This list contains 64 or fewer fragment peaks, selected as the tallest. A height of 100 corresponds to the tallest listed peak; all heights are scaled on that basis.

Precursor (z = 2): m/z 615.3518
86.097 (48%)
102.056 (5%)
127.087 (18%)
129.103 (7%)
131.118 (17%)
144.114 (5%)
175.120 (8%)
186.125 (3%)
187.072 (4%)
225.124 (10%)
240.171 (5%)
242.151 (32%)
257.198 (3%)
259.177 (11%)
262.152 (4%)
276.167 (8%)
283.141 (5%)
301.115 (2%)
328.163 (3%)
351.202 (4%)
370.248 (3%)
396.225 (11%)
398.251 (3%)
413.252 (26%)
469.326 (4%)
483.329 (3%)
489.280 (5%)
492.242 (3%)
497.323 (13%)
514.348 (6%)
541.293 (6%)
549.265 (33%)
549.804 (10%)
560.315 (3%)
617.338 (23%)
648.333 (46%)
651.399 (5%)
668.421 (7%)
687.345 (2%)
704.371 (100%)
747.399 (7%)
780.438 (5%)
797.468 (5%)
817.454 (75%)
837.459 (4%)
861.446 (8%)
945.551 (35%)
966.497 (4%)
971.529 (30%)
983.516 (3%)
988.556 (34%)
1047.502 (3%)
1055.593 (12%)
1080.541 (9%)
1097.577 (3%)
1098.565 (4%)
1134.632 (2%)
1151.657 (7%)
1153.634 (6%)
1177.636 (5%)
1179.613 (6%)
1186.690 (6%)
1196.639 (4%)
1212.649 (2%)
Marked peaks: 175.120 (y1 +R) | 262.152 (y2 +S) | 489.280 (y4 +NL) | 560.315 (y5 +A) | 617.338 (y6 +G) | 704.371 (y7 +S) | 817.454 (y8 +I) | 988.556 (y9 +K(carb)) | 242.151 (b2 +IQ) | 413.252 (b3 +K(carb)) | 1055.593 (b10) | 687.345 (y7-NH3) | 971.529 (y9-NH3) | 549.804 (y10-H2O 2+) | 225.124 (b2-NH3) | 396.225 (b3-NH3) | 837.459 (b8-H2O) | 86.097 (immonium L/I)
Top candidate: IQK(carb)ISGANLSR 90%
Modified residues: carbamylation on K3
Theoretical neutral mass: 1228.6888 Da
Share of listed intensity explained: 55%
Cleavages seen: 8 of 10
Observed mass: 1228.689 Da
Residues whose order the peaks leave open: I1-Q2, N8-L9

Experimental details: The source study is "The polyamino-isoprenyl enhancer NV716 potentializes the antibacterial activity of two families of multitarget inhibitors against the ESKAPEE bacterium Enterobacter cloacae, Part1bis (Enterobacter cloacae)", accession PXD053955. The sample analysed here came from Enterobacter cloacae. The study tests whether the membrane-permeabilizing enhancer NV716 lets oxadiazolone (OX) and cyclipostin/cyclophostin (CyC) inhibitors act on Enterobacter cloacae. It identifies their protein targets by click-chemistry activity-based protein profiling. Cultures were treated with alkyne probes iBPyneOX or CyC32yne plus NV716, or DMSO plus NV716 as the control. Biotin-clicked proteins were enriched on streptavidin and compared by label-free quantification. Recorded for this sample: strain: ATCC 23355; material: cell lysate; extract: streptavidin enrichment of click-labelled proteins. Enzyme: trypsin. Spectrometer: Q Exactive Plus. Charge deconvolution was applied to those fragments whose charge was readable.